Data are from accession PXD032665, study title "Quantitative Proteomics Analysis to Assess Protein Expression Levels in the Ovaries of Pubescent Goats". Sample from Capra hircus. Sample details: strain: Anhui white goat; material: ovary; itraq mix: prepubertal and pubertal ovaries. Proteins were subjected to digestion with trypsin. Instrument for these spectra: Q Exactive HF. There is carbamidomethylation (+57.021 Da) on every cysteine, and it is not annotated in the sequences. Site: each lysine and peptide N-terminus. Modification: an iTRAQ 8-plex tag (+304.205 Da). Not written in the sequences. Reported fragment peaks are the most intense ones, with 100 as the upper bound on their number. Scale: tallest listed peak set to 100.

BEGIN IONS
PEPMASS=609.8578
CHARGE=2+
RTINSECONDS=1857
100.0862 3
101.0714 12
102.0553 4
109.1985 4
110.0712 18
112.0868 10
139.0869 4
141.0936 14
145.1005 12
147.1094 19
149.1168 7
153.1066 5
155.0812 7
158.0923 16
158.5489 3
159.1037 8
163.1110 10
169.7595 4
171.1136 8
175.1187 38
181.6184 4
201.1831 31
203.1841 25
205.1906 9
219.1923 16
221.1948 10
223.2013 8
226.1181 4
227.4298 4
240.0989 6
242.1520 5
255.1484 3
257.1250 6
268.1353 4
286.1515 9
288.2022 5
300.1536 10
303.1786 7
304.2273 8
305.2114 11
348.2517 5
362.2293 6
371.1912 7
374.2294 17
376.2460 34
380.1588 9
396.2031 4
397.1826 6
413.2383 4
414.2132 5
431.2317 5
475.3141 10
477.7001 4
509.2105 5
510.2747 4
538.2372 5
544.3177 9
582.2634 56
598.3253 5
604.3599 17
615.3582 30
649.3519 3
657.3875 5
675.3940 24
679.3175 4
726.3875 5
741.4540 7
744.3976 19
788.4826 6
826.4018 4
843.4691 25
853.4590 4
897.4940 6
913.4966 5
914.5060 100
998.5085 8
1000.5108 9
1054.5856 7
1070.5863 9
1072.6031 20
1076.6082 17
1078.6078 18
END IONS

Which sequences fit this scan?
AVEALQQR (secure)

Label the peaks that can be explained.
Imm-Q = 101.0714; Imm-E = 102.0553; Imm-R-NH3 = 112.0868; y1-NH3 = 158.0923; y1 = 175.1187; y2-NH3 = 286.1515; internal VEA = 300.1536; y2 = 303.1786; tag ion = 305.2114; a1 = 348.2517; b1 = 376.2460; y7-H2O²⁺ = 413.2383; y3-NH3 = 414.2132; y3 = 431.2317; b2 = 475.3141; y4 = 544.3177; y5-NH3 = 598.3253; b3 = 604.3599; y5 = 615.3582; b4-H2O = 657.3875; b4 = 675.3940; y6-H2O = 726.3875; y6 = 744.3976; b5 = 788.4826; y7 = 843.4691

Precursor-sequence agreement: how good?
Calculated m/z 609.8590 implies an error of -2.0 ppm.

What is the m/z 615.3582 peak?
m/z 615.3582 corresponds to y5, i.e. the last 5 residues (ALQQR), charge 1+.